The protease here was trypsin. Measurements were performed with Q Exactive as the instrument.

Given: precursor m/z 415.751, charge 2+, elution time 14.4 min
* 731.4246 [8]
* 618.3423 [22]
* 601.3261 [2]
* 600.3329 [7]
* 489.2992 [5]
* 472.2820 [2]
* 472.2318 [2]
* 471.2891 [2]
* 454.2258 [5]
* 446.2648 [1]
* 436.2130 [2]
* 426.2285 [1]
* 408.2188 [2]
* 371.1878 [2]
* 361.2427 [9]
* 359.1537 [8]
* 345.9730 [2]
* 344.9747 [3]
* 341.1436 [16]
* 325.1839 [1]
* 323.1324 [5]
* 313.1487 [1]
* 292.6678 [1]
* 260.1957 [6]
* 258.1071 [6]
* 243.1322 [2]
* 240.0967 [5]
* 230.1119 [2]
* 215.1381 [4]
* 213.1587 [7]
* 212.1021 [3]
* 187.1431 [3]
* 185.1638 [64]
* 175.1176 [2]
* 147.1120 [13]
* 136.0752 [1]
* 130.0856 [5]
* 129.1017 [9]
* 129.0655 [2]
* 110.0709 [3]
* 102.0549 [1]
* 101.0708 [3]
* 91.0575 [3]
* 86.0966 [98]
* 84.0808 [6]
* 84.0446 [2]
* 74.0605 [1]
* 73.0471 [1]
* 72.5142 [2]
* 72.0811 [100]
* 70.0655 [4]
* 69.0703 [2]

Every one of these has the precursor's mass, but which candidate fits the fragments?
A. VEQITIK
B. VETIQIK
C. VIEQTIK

(C)

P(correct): 99%
Fragment annotation: imm(V) (72.0811) | imm(T) (74.0605) | imm(E-H2O) (84.0446) | imm(K-NH3) (84.0808) | imm(L/I) (86.0966) | imm(Q) (101.0708) | imm(E) (102.0549) | y1-H2O (129.1017) | y1-NH3 (130.0856) | y1 (147.1120) | a2 (185.1638) | internal TI-CO (187.1431) | internal QT-H2O (212.1021) | b2 (213.1587) | internal TI (215.1381) | internal QT (230.1119) | internal EQ-H2O (240.0967) | internal IE (243.1322) | internal EQ (258.1071) | y2 (260.1957) | internal EQT-H2O (341.1436) | internal EQT (359.1537) | y3 (361.2427) | internal IEQ (371.1878) | y4-H2O (471.2891) | y4 (489.2992) | y5-H2O (600.3329) | y5 (618.3423) | y6 (731.4246)